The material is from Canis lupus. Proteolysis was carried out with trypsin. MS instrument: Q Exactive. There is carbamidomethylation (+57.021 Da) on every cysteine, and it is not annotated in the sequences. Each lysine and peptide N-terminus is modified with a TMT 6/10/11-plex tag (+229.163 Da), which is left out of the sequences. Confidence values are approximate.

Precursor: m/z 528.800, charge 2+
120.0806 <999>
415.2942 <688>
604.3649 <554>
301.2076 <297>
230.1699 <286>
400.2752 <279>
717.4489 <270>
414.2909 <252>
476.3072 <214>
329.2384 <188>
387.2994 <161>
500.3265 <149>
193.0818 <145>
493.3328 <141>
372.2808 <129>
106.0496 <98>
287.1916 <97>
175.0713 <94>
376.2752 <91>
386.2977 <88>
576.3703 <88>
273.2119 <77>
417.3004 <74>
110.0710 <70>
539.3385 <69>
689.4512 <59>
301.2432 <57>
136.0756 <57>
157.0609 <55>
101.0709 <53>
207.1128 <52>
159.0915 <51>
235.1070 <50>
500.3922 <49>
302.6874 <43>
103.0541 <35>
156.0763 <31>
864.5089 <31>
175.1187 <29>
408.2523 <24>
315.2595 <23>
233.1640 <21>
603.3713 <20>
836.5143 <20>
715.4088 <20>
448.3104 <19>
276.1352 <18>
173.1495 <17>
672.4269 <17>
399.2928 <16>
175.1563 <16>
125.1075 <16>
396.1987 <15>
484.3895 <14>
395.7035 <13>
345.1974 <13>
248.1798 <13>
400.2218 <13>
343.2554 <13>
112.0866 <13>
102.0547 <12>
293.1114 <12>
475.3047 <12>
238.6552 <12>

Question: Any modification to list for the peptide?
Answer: No, none.

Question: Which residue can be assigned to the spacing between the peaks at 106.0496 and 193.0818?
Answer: Here the gap is 87.0322, a match for serine (S) with its residue mass of 87.0320.

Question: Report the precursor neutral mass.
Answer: First m/z − 1.00728, then × 2: 1055.585 Da.

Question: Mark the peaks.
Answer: F immonium (120.0806), b3 (604.3649), intact tag (230.1699), b4 (717.4489), b2 (476.3072), b1 (329.2384), y2 (193.0818), y1 (106.0496), y2-18 (175.0713), a3 (576.3703), a4 (689.4512), a1 (301.2432), Q immonium (101.0709), internal FS-28 (207.1128), internal FS (235.1070), b5 (864.5089), a2 (448.3104), internal FQ (276.1352)

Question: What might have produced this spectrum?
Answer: VFQLFSS
Match probability: 98%

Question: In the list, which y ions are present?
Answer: y1 and y2.

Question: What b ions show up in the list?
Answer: b1, b2, b3, b4 and b5.

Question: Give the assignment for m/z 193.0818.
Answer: m/z 193.0818: y2, the last 2 residues (SS), charge 1+.

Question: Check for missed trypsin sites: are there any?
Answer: No.